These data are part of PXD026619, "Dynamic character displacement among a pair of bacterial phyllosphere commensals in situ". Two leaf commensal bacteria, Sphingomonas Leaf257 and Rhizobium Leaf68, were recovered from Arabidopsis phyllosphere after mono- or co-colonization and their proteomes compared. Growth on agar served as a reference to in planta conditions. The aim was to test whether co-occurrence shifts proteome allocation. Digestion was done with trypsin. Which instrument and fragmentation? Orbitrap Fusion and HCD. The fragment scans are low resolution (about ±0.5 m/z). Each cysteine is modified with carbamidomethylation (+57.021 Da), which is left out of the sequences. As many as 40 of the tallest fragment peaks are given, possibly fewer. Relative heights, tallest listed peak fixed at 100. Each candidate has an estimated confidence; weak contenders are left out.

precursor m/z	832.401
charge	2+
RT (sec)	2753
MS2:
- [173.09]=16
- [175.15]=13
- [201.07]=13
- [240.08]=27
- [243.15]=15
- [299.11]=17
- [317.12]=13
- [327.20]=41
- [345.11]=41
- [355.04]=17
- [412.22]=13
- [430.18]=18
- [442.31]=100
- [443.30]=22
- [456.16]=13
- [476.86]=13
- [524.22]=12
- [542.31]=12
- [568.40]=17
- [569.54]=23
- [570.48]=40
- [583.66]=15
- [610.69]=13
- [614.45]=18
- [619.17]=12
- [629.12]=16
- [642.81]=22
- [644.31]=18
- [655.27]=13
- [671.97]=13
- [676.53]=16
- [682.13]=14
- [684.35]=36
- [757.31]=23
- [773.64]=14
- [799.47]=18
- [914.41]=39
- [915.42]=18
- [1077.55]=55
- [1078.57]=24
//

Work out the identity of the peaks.
y1 (175.15) | y4 (442.31) | y5 (570.48) | y6 (684.35) | y7 (799.47) | y8 (914.41) | y9 (1077.55) | b2 (201.07) | b3-H2O (240.08) | a2 (173.09) | a4 (317.12) | a5 (430.18) | b4-H2O or y3-H2O (327.20) | b4 or y3 (345.11) | y4 iso1 (443.30) | y8 iso1 (915.42) | y9 iso1 (1078.57)

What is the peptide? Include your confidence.
LSGSIEYDDNQPGLR
How sure: high, 98%

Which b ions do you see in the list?
b2.

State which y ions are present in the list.
y1, y4, y5, y6, y7, y8 and y9.

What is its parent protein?
GAF domain-containing protein (HKX05_08015, A0A7Y7QSN0, Sphingomonas sanguinis), residues 695 to 709; it is shared, with other genes numbering 3.